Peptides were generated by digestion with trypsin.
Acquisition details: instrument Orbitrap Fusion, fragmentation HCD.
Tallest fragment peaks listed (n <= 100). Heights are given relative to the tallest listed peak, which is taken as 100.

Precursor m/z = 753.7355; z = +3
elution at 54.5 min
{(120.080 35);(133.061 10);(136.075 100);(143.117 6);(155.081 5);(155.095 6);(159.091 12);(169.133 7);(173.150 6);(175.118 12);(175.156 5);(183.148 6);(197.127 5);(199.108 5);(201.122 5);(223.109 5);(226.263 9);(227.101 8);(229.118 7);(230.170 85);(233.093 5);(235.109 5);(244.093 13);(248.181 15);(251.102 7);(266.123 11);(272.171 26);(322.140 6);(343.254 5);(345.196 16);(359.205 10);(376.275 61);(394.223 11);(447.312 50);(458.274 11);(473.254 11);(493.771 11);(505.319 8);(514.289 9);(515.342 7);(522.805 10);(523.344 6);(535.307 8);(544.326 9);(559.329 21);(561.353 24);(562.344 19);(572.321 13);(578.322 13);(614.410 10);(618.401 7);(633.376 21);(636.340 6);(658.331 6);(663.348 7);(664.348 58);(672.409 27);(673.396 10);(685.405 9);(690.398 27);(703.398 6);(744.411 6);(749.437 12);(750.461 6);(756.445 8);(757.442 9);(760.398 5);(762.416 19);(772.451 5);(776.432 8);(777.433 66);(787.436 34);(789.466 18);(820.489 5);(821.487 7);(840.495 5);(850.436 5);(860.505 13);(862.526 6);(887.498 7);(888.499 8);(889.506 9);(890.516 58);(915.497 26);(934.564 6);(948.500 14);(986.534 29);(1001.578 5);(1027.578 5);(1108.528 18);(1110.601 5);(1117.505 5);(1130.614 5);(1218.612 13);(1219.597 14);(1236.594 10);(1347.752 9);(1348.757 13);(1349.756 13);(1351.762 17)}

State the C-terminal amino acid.
Residue: lysine (K).

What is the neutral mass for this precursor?
Neutral mass = 3 × (m/z − 1.00728) = 2258.185 Da.

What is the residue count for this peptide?
Residues: 16.

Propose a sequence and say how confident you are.
[TMT6plex]-DLTLDQAYSYAVENAK[TMT6plex]
Confidence in the match: near certain

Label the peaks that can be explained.
136.075,immonium Y
230.170,intact tag
376.275,y1
447.312,y2
787.436,b5
986.534,b7
690.398,y4
672.409,b4
915.497,b6
561.353,y3
559.329,b3
789.466,y5
345.196,b1
1219.597,b9-NH3
1218.612,b9-H2O
860.505,y6
544.326,y3-NH3
888.499,a6 isotope
887.498,a6
322.140,int. AYS
1110.601,y8

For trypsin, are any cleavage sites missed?
It has none.

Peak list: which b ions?
b1, b3, b4, b5, b6 and b7.

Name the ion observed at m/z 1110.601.
m/z 1110.601 is labelled y8, which refers to the last 8 residues (SYAVENAK), charge 1+.

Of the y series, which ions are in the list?
y1, y2, y3, y4, y5, y6 and y8.